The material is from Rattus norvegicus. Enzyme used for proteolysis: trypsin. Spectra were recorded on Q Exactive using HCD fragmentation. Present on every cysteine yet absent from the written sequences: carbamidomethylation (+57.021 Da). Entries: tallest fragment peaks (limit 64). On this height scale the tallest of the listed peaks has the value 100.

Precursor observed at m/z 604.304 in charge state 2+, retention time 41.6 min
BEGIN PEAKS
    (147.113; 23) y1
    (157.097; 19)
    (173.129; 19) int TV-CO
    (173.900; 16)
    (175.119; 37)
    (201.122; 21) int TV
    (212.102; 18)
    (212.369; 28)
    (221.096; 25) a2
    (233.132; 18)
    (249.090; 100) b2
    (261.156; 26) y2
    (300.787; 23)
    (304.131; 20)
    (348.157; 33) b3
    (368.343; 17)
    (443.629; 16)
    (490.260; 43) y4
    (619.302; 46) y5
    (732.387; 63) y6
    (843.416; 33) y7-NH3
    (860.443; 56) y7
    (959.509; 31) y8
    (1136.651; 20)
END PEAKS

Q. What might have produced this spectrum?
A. M[Oxidation]TVQLETQNK
How sure: confident

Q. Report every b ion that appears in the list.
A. b2 and b3.

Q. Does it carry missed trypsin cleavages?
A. Zero.